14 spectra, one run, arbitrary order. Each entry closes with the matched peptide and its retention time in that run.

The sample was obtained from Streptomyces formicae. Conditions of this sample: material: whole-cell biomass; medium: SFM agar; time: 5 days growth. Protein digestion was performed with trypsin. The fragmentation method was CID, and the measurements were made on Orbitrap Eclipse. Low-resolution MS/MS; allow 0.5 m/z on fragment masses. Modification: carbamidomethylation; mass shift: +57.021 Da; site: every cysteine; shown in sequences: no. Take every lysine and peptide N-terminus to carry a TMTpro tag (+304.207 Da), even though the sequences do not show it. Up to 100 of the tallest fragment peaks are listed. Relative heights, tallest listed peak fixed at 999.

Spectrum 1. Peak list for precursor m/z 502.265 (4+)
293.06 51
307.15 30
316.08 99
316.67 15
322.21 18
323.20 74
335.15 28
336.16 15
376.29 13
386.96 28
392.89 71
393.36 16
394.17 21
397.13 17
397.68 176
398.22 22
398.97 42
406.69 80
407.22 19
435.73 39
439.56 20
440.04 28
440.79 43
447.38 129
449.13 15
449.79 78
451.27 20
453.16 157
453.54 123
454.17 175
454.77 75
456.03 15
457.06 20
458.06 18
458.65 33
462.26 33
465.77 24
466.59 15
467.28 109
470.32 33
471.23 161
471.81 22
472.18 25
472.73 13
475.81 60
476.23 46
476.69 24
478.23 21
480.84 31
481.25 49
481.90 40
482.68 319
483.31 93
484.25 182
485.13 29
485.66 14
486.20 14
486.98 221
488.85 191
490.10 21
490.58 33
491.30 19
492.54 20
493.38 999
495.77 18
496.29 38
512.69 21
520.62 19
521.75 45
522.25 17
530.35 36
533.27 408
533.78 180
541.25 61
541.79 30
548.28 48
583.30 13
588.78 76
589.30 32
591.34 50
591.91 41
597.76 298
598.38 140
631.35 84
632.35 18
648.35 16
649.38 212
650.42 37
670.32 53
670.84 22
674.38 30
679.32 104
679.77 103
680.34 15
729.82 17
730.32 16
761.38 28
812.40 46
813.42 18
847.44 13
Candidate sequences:
* AATTYETGPSAHRPSR (0.99)
Marked peaks:
454.17,y(8)²⁺
482.68,y(9)²⁺
533.27,y(10)²⁺
597.76,y(11)²⁺
679.32,y(12)²⁺
453.54,y(12)³⁺
486.98,y(13)³⁺
447.38,b(2)
548.28,b(3)
649.38,b(4)
812.40,b(5)
631.35,b(4)-H2O
632.35,b(4)-H2O iso1
650.42,b(4) iso1
813.42,b(5) iso1
Retention time: 34.6 min

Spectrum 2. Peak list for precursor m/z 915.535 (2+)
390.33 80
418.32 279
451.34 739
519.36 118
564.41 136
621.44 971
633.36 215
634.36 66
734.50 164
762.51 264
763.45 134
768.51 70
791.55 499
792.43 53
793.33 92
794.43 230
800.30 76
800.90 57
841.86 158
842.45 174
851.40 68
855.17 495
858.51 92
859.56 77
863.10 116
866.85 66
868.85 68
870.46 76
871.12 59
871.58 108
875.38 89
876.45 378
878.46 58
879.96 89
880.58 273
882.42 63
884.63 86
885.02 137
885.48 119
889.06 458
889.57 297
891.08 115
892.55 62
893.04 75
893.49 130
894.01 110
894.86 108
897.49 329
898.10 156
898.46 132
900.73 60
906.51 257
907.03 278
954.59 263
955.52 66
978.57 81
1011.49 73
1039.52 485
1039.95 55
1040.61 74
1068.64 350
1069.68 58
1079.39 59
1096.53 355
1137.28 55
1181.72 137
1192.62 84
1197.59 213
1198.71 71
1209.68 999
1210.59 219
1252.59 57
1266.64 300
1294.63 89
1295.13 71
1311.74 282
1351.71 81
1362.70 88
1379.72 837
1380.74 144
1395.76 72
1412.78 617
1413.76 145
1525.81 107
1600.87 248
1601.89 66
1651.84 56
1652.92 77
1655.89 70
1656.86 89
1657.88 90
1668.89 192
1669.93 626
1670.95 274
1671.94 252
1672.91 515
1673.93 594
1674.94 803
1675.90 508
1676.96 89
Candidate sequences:
* LTNENYGIGIK (0.99)
Marked peaks:
451.34,y(1)
564.41,y(2)
621.44,y(3)
734.50,y(4)
791.55,y(5)
954.59,y(6)
1068.64,y(7)
1197.59,y(8)
1311.74,y(9)
1412.78,y(10)
418.32,b(1)
519.36,b(2)
633.36,b(3)
762.51,b(4)
876.45,b(5)
1039.52,b(6)
1096.53,b(7)
1209.68,b(8)
1266.64,b(9)
1379.72,b(10)
1395.76,y(10)-NH3
858.51,b(5)-H2O
1192.62,b(8)-NH3
1362.70,b(10)-NH3
390.33,a(1)
1011.49,a(6)
906.51,p-H2O²⁺
634.36,b(3) iso1
763.45,b(4) iso1
792.43,y(5) iso1
955.52,y(6) iso1
1069.68,y(7) iso1
1198.71,y(8) iso1
1210.59,b(8) iso1
1380.74,b(10) iso1
1413.76,y(10) iso1
Retention time: 74.2 min

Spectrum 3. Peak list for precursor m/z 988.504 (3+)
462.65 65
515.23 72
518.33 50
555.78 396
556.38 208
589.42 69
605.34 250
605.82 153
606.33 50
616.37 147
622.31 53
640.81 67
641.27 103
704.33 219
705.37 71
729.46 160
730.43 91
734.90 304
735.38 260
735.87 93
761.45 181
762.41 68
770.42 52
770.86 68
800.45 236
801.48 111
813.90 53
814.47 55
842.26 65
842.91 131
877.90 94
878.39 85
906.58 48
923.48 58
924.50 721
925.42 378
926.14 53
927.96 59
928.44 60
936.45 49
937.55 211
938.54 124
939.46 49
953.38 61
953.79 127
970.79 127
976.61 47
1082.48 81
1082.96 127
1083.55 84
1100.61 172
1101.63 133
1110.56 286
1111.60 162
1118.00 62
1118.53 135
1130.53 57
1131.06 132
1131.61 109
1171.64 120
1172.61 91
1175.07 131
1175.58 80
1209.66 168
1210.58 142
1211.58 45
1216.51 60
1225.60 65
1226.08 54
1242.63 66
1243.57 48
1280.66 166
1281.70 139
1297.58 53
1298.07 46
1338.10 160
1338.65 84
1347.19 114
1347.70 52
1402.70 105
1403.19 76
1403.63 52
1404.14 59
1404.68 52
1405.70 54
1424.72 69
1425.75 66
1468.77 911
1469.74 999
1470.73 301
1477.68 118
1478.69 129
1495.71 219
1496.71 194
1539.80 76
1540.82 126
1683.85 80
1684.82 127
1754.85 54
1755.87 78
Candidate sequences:
* NVADGYWVAGSAPEAAYHALTGSVPR (0.99)
Marked peaks:
515.23,y(5)
616.37,y(6)
729.46,y(7)
800.45,y(8)
937.55,y(9)
1100.61,y(10)
1171.64,y(11)
1242.63,y(12)
1468.77,y(14)
734.90,y(14)²⁺
1539.80,y(15)
770.42,y(15)²⁺
813.90,y(16)²⁺
1683.85,y(17)
842.91,y(17)²⁺
1754.85,y(18)
877.90,y(18)²⁺
1131.06,y(22)²⁺
518.33,b(2)
589.42,b(3)
704.33,b(4)
761.45,b(5)
924.50,b(6)
1110.56,b(7)
555.78,b(7)²⁺
1209.66,b(8)
605.34,b(8)²⁺
1280.66,b(9)
1424.72,b(11)
1495.71,b(12)
1082.96,b(18)²⁺
1118.53,b(19)²⁺
1175.07,b(20)²⁺
1083.55,y(10)-NH3
906.58,b(6)-H2O
1477.68,b(12)-H2O
1478.69,b(12)-NH3
923.48,b(16)-H2O²⁺
705.37,b(4) iso1
730.43,y(7) iso1
762.41,b(5) iso1
801.48,y(8) iso1
925.42,b(6) iso1
938.54,y(9) iso1
1101.63,y(10) iso1
1111.60,b(7) iso1
1172.61,y(11) iso1
1210.58,b(8) iso1
1243.57,y(12) iso1
1281.70,b(9) iso1
1425.75,b(11) iso1
1469.74,y(14) iso1
1496.71,b(12) iso1
Retention time: 88.5 min

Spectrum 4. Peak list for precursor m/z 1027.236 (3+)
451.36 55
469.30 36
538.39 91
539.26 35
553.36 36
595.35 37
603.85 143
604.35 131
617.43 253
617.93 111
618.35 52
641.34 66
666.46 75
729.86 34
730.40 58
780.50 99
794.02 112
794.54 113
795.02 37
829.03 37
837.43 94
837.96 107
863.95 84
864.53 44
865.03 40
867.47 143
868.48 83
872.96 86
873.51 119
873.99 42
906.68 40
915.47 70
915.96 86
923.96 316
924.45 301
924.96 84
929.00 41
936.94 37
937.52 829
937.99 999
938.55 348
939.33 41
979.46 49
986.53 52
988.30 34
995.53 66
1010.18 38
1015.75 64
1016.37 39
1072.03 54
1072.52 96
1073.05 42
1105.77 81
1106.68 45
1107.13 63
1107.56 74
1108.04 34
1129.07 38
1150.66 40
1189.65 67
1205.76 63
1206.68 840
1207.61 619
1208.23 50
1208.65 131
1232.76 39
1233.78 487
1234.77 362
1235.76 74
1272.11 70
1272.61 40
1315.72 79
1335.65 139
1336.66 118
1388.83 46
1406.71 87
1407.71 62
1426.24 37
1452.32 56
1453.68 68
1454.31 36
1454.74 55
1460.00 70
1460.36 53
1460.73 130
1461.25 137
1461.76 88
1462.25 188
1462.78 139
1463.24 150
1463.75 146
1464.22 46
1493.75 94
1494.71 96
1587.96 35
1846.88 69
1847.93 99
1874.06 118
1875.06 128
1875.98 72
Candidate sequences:
* SKLPAQPQQSAEPNQSNQSK (0.99)
Marked peaks:
451.36,y(1)
538.39,y(2)
666.46,y(3)
780.50,y(4)
867.47,y(5)
995.53,y(6)
1206.68,y(8)
603.85,y(8)²⁺
1335.65,y(9)
1406.71,y(10)
1493.75,y(11)
1846.88,y(14)
923.96,y(14)²⁺
1072.52,y(17)²⁺
469.30,b(3)²⁺
1105.77,b(5)
553.36,b(5)²⁺
1233.78,b(6)
617.43,b(6)²⁺
794.02,b(9)²⁺
837.96,b(10)²⁺
873.51,b(11)²⁺
1874.06,b(12)
937.99,b(12)²⁺
1107.13,b(15)²⁺
1150.66,b(16)²⁺
1189.65,y(8)-NH3
863.95,b(11)-H2O²⁺
1205.76,a(6)
539.26,y(2) iso1
868.48,y(5) iso1
1106.68,b(5) iso1
1234.77,b(6) iso1
1336.66,y(9) iso1
1407.71,y(10) iso1
1494.71,y(11) iso1
1875.06,b(12) iso1
Retention time: 49.4 min

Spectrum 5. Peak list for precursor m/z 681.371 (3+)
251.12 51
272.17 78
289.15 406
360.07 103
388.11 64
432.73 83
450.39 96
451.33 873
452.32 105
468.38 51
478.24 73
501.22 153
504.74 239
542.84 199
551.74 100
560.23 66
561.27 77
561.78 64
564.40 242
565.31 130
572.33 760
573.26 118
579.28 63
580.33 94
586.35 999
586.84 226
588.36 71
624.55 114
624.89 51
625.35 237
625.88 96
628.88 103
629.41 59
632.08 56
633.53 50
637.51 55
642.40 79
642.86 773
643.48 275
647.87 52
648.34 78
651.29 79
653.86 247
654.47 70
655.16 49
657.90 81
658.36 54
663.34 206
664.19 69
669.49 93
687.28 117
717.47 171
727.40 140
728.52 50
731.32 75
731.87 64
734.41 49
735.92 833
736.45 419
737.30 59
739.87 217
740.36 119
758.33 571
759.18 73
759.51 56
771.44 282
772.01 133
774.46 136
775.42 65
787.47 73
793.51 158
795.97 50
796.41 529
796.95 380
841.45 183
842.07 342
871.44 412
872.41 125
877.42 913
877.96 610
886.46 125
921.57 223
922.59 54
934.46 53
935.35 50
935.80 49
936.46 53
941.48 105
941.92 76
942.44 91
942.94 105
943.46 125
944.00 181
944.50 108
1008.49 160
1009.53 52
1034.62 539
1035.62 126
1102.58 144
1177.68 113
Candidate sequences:
* LGIEGFLHLADAPDNR (0.99)
Marked peaks:
289.15,y(2)
501.22,y(4)
251.12,y(4)²⁺
572.33,y(5)
687.28,y(6)
758.33,y(7)
871.44,y(8)
1008.49,y(9)
504.74,y(9)²⁺
561.27,y(10)²⁺
663.34,y(12)²⁺
588.36,b(3)
717.47,b(4)
774.46,b(5)
921.57,b(6)
1034.62,b(7)
586.35,b(8)²⁺
642.86,b(9)²⁺
735.92,b(11)²⁺
771.44,b(12)²⁺
877.42,b(14)²⁺
934.46,b(15)²⁺
272.17,y(2)-NH3
740.36,y(7)-H2O
669.49,b(10)-H2O²⁺
573.26,y(5) iso1
759.18,y(7) iso1
872.41,y(8) iso1
922.59,b(6) iso1
1009.53,y(9) iso1
1035.62,b(7) iso1
Retention time: 93.5 min

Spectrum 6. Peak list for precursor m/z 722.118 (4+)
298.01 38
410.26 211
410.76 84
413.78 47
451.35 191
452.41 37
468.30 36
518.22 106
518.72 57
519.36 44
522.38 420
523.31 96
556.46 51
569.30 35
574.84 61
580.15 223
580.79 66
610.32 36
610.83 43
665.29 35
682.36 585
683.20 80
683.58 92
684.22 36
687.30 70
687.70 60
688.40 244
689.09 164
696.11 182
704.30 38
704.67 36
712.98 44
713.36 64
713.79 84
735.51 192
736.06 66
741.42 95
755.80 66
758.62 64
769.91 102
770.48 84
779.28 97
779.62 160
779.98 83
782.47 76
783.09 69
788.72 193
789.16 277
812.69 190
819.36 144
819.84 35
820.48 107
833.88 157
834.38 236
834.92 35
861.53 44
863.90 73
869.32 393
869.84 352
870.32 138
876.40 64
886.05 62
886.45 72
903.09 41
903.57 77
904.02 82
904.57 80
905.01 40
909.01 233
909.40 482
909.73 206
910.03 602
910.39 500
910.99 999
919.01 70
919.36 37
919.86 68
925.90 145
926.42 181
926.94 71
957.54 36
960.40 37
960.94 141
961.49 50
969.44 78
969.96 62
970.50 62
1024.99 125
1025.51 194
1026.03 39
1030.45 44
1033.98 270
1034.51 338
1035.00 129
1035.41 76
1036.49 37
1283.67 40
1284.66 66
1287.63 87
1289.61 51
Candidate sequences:
* HRVEFGESEYQAISEHCAK (0.99)
Marked peaks:
451.35,y(1)
522.38,y(2)
682.36,y(3)
819.36,y(4)
410.26,y(4)²⁺
863.90,y(12)²⁺
688.40,b(9)²⁺
769.91,b(10)²⁺
834.38,b(11)²⁺
869.32,b(12)²⁺
926.42,b(13)²⁺
1034.51,b(15)²⁺
735.51,b(16)³⁺
812.69,b(18)³⁺
1024.99,b(15)-H2O²⁺
452.41,y(1) iso1
523.31,y(2) iso1
683.20,y(3) iso1
Retention time: 56.3 min

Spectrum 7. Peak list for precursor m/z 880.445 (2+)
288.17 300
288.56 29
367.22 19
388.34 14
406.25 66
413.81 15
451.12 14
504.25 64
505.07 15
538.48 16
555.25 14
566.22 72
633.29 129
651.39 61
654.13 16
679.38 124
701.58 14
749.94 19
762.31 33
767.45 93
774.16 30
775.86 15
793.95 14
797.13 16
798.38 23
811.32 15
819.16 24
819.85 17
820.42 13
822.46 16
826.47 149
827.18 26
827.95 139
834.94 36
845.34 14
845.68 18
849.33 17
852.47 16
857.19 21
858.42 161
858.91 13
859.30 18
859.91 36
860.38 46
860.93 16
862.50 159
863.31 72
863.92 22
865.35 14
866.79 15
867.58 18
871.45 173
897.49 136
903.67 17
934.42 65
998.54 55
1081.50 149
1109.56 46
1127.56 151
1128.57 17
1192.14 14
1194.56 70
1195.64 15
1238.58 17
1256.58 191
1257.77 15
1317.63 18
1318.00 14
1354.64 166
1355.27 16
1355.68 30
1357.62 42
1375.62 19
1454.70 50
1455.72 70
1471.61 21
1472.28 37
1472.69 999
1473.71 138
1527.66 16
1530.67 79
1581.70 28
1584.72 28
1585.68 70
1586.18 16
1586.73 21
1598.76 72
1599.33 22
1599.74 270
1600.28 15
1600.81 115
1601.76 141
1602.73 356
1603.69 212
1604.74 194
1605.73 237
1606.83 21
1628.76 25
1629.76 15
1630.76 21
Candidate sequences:
* TCLFATEETDLR (0.99)
Marked peaks:
288.17,y(2)
504.25,y(4)
633.29,y(5)
762.31,y(6)
934.42,y(8)
1081.50,y(9)
1194.56,y(10)
1354.64,y(11)
406.25,b(1)
566.22,b(2)
679.38,b(3)
826.47,b(4)
897.49,b(5)
998.54,b(6)
1127.56,b(7)
1256.58,b(8)
1357.62,b(9)
1472.69,b(10)
1585.68,b(11)
1109.56,b(7)-H2O
1454.70,b(10)-H2O
651.39,a(3)
798.38,a(4)
871.45,p-H2O²⁺
505.07,y(4) iso1
1128.57,b(7) iso1
1195.64,y(10) iso1
1257.77,b(8) iso1
1473.71,b(10) iso1
Retention time: 72.4 min

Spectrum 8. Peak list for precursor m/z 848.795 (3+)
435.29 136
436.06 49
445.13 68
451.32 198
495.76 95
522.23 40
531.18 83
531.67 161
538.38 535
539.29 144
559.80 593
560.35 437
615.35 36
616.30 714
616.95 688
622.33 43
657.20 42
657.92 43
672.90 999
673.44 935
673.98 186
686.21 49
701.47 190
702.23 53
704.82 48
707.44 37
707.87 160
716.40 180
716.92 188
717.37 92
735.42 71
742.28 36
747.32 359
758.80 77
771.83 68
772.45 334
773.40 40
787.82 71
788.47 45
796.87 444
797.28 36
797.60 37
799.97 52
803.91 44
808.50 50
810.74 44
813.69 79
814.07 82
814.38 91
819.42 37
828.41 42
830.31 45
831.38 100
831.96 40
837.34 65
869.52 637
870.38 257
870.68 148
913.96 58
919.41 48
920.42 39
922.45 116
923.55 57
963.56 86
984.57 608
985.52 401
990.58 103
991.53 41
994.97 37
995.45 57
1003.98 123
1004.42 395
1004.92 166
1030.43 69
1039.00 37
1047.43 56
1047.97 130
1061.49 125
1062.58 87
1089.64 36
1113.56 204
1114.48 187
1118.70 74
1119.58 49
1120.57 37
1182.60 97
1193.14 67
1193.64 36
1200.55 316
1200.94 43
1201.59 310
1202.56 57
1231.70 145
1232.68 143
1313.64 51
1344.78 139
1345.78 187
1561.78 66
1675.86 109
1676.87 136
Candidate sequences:
* ELATEAAAGLISEDPAYSK (0.99)
Marked peaks:
451.32,y(1)
538.38,y(2)
701.47,y(3)
772.45,y(4)
869.52,y(5)
435.29,y(5)²⁺
984.57,y(6)
1113.56,y(7)
1200.55,y(8)
1313.64,y(9)
813.69,y(13)²⁺
919.41,b(6)
990.58,b(7)
495.76,b(7)²⁺
1061.49,b(8)
1118.70,b(9)
559.80,b(9)²⁺
1231.70,b(10)
616.30,b(10)²⁺
1344.78,b(11)
672.90,b(11)²⁺
716.40,b(12)²⁺
1675.86,b(14)
922.45,b(16)²⁺
1004.42,b(17)²⁺
1182.60,y(8)-H2O
707.44,b(12)-H2O²⁺
994.97,b(17)-H2O²⁺
539.29,y(2) iso1
773.40,y(4) iso1
870.38,y(5) iso1
985.52,y(6) iso1
991.53,b(7) iso1
1062.58,b(8) iso1
1119.58,b(9) iso1
1676.87,b(14) iso1
Retention time: 84.8 min

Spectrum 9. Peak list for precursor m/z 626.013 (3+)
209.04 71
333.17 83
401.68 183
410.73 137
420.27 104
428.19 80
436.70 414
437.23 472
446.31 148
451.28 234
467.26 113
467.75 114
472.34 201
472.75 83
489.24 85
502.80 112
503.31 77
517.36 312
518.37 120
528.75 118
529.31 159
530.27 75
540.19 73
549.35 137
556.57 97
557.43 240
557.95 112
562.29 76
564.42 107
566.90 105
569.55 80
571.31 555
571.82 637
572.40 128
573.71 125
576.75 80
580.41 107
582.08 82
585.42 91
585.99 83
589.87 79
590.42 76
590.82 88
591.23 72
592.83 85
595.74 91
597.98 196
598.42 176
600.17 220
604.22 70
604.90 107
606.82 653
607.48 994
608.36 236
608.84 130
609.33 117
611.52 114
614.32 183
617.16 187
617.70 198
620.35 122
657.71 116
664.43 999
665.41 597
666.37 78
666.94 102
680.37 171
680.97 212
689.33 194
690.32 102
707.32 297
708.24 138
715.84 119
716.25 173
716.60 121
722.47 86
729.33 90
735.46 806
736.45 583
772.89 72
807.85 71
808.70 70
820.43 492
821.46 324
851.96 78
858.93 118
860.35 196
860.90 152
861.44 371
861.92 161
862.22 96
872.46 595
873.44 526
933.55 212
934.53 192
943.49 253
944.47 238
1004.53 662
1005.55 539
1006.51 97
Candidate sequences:
* DEGTLLAHAFALTGR (0.99)
Marked peaks:
333.17,y(3)
446.31,y(4)
517.36,y(5)
735.46,y(7)
872.46,y(8)
437.23,y(8)²⁺
943.49,y(9)
472.34,y(9)²⁺
528.75,y(10)²⁺
585.42,y(11)²⁺
420.27,b(1)
549.35,b(2)
707.32,b(4)
820.43,b(5)
933.55,b(6)
1004.53,b(7)
502.80,b(7)²⁺
571.31,b(8)²⁺
606.82,b(9)²⁺
680.37,b(10)²⁺
715.84,b(11)²⁺
772.89,b(12)²⁺
851.96,b(14)²⁺
689.33,b(4)-H2O
562.29,b(8)-H2O²⁺
664.43,y(6) or y(13)²⁺
518.37,y(5) iso1
690.32,b(4)-H2O iso1
708.24,b(4) iso1
821.46,b(5) iso1
1005.55,b(7) iso1
Retention time: 86.7 min

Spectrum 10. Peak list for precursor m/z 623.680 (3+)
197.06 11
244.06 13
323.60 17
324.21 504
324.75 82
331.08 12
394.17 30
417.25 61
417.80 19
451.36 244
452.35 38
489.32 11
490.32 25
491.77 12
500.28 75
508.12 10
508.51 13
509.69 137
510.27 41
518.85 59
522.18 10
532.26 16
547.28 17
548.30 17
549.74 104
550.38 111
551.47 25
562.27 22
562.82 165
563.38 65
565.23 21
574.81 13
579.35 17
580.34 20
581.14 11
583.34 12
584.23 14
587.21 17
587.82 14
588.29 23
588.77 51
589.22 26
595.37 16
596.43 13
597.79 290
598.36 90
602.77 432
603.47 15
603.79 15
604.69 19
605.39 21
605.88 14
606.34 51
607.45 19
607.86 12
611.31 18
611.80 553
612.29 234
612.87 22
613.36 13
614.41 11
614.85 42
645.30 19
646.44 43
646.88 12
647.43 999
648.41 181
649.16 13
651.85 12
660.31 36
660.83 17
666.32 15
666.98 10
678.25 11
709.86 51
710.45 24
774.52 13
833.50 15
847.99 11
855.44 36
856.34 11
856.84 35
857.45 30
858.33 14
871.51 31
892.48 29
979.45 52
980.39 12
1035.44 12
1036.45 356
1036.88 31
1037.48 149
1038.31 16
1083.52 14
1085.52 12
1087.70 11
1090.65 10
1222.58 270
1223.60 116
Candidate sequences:
* EISEESGWPVK (0.99)
Marked peaks:
451.36,y(1)
550.38,y(2)
647.43,y(3)
324.21,y(3)²⁺
417.25,y(4)²⁺
892.48,b(5)
979.45,b(6)
490.32,b(6)²⁺
1036.45,b(7)
518.85,b(7)²⁺
1222.58,b(8)
611.80,b(8)²⁺
660.31,b(9)²⁺
509.69,b(7)-H2O²⁺
602.77,b(8)-H2O²⁺
606.34,a(3)
452.35,y(1) iso1
551.47,y(2) iso1
648.41,y(3) iso1
980.39,b(6) iso1
1223.60,b(8) iso1
Retention time: 71.7 min

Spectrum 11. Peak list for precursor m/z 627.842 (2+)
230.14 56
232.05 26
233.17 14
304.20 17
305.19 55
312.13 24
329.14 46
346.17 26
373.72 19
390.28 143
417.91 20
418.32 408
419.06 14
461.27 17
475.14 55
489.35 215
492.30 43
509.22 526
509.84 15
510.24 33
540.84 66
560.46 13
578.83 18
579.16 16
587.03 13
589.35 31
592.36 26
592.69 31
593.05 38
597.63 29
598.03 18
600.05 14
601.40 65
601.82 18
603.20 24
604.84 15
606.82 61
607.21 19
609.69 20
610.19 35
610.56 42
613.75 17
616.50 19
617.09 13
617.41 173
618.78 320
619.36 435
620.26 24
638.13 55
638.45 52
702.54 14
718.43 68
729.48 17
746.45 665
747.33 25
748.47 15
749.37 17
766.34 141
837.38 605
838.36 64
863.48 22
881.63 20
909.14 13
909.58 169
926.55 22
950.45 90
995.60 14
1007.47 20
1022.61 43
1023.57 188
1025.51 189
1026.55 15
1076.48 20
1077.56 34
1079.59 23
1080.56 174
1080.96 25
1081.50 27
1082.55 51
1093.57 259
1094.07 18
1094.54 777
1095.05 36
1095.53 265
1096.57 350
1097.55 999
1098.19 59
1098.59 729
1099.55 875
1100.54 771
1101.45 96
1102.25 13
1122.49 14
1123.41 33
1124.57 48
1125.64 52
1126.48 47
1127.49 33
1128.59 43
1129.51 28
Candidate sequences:
* LAQEYNGR (0.99)
Marked peaks:
232.05,y(2)
346.17,y(3)
509.22,y(4)
638.45,y(5)
766.34,y(6)
837.38,y(7)
418.32,b(1)
489.35,b(2)
617.41,b(3)
746.45,b(4)
909.58,b(5)
1023.57,b(6)
1080.56,b(7)
329.14,y(3)-NH3
492.30,y(4)-NH3
390.28,a(1)
589.35,a(3)
718.43,a(4)
618.78,p-H2O²⁺
747.33,b(4) iso1
838.36,y(7) iso1
Retention time: 46.4 min

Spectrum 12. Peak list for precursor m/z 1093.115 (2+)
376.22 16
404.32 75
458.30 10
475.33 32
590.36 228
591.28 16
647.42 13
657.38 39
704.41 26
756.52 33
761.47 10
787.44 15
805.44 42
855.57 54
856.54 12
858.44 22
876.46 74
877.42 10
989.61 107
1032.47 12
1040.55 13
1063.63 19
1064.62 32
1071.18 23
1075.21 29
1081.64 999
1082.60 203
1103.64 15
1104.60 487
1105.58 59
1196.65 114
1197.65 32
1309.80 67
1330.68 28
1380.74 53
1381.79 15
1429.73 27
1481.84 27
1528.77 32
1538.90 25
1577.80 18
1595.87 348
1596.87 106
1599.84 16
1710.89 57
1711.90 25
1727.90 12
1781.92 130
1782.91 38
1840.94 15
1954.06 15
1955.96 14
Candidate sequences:
* VADGGTALDPEVVAQLLGR (0.99)
Marked peaks:
458.30,y(4)
657.38,y(6)
756.52,y(7)
855.57,y(8)
1081.64,y(10)
1196.65,y(11)
1309.80,y(12)
1380.74,y(13)
1481.84,y(14)
1538.90,y(15)
1595.87,y(16)
1781.92,y(18)
404.32,b(1)
475.33,b(2)
590.36,b(3)
704.41,b(5)
805.44,b(6)
876.46,b(7)
989.61,b(8)
1104.60,b(9)
1330.68,b(11)
1429.73,b(12)
1528.77,b(13)
1599.84,b(14)
1727.90,b(15)
1840.94,b(16)
1954.06,b(17)
1063.63,y(10)-H2O
1064.62,y(10)-NH3
787.44,b(6)-H2O
858.44,b(7)-H2O
591.28,b(3) iso1
856.54,y(8) iso1
877.42,b(7) iso1
1082.60,y(10) iso1
1105.58,b(9) iso1
1197.65,y(11) iso1
1381.79,y(13) iso1
1596.87,y(16) iso1
1782.91,y(18) iso1
Retention time: 98.1 min

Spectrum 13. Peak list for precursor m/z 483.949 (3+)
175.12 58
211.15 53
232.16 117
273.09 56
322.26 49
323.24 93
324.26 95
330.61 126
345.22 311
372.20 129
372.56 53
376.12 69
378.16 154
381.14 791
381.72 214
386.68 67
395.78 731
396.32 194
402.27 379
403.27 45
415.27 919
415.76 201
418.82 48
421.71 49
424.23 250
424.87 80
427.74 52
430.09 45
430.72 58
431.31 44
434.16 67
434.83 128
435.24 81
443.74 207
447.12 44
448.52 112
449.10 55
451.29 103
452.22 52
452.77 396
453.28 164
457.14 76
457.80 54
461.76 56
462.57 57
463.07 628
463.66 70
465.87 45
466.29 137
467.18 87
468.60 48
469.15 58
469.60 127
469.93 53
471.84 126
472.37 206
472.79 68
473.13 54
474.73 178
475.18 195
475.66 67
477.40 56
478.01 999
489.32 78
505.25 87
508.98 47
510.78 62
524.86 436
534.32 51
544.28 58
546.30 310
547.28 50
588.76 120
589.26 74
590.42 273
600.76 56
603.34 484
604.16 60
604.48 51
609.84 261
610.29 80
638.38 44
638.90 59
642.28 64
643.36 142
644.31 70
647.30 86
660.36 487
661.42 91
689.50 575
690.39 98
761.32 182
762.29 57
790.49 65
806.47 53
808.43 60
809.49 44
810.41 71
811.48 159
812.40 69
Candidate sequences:
* TALVTGGGSGIGR (0.99)
Marked peaks:
175.12,y(1)
232.16,y(2)
345.22,y(3)
402.27,y(4)
489.32,y(5)
546.30,y(6)
603.34,y(7)
660.36,y(8)
330.61,y(8)²⁺
761.32,y(9)
381.14,y(9)²⁺
430.72,y(10)²⁺
477.40,b(2)
590.42,b(3)
689.50,b(4)
790.49,b(5)
424.23,b(6)²⁺
452.77,b(7)²⁺
524.86,b(9)²⁺
609.84,b(11)²⁺
643.36,y(8)-NH3
415.27,b(6)-H2O²⁺
443.74,b(7)-H2O²⁺
478.01,p-H2O³⁺
403.27,y(4) iso1
547.28,y(6) iso1
604.16,y(7) iso1
644.31,y(8)-NH3 iso1
661.42,y(8) iso1
690.39,b(4) iso1
762.29,y(9) iso1
Retention time: 56.5 min

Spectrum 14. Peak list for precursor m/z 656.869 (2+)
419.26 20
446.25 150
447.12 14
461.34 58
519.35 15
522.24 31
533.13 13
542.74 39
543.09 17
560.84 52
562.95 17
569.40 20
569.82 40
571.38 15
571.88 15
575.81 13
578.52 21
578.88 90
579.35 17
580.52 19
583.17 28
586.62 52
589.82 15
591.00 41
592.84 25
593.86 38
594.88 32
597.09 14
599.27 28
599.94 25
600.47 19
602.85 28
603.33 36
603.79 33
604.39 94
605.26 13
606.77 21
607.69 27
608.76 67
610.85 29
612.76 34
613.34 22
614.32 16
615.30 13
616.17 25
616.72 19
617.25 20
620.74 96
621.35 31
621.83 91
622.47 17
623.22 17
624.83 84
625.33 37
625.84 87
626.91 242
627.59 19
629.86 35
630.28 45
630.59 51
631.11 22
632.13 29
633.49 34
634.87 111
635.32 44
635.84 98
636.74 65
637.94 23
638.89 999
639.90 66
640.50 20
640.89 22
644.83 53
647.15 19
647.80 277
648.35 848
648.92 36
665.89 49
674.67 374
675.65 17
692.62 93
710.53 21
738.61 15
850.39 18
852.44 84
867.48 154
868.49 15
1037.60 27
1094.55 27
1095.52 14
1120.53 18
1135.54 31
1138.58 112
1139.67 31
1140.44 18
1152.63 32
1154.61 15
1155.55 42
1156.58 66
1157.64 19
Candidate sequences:
* RGYGEAVTR (0.95)
Marked peaks:
446.25,y(4)
852.44,y(8)
461.34,b(1)
867.48,b(5)
1037.60,b(7)
1138.58,b(8)
648.35,p-H2O²⁺
447.12,y(4) iso1
868.49,b(5) iso1
1139.67,b(8) iso1
Retention time: 35.2 min